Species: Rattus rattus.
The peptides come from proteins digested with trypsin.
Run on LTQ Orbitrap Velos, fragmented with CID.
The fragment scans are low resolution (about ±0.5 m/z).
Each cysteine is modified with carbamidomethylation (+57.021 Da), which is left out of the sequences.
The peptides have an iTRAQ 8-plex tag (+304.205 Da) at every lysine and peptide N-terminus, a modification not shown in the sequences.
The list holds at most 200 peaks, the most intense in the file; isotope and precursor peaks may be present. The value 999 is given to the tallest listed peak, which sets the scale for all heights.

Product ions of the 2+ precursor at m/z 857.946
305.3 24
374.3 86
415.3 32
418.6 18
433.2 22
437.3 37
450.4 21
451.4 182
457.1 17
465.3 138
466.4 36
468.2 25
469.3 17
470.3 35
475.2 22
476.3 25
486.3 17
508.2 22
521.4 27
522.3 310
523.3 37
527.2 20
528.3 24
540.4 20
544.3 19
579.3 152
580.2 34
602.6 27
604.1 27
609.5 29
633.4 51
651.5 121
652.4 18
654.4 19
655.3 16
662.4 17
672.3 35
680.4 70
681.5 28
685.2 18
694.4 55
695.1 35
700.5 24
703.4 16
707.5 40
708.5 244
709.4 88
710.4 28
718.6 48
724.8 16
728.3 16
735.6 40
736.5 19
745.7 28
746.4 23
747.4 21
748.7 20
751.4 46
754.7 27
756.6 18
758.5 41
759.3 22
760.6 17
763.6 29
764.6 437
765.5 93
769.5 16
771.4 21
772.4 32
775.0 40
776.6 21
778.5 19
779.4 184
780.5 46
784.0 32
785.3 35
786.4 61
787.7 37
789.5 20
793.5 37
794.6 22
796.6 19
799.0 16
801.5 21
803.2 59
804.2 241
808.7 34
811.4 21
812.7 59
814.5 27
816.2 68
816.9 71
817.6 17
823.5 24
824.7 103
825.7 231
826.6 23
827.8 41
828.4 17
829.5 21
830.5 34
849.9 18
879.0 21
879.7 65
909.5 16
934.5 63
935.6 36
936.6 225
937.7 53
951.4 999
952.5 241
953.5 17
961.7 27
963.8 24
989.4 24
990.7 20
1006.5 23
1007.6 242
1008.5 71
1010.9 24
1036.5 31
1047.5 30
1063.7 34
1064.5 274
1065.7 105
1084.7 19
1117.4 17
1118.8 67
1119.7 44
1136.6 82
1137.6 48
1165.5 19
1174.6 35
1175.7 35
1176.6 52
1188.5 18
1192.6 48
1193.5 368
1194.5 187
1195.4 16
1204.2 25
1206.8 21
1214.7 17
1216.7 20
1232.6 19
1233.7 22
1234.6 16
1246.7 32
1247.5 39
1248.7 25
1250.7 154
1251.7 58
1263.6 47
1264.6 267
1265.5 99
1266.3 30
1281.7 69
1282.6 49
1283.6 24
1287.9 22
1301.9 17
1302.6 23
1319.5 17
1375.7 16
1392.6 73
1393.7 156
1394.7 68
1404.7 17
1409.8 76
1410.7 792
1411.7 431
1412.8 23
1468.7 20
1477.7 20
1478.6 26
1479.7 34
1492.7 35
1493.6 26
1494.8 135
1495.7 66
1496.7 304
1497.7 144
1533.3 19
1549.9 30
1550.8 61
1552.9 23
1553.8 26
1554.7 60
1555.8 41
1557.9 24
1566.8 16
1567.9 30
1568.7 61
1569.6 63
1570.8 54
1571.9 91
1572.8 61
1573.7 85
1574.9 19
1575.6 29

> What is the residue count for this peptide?
Peptide length = 10 residues.

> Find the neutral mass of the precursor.
Applying (m/z − 1.00728) × 2 yields 1713.877 Da.

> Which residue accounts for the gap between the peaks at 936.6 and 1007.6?
A gap of 71.0 fits alanine (A), residue mass 71.0.

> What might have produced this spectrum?
CNEAGDIEAK
Chance of being right: 0.99

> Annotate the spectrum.
b6 951.4; y4 764.6; b8 1193.5; y2 522.3; b7 1064.5; b9 1264.6; b3 708.5; y7 1007.6; b6 iso1 952.5; y6 936.6; b8 iso1 1194.5; b4 779.4; y1 451.4; y9 1250.7; b2 579.3; b1 465.3; y3 651.5; b7 iso1 1065.7; b9 iso1 1265.5; y4 iso1 765.5; b3 iso1 709.4; y8 1136.6; y7 iso1 1008.5; a3 680.4; b6-NH3 934.5; y9 iso1 1251.7; y6 iso1 937.7; b8-NH3 1176.6; y8 iso1 1137.6; b4 iso1 780.5; a4 751.4; y2 iso1 523.3; a1 437.3; b6-NH3 iso1 935.6; b1 iso1 466.4; b2 iso1 580.2; b9-H2O 1246.7; b7-NH3 1047.5; y9-NH3 1233.7; y3 iso1 652.4; y9-NH3 iso1 1234.6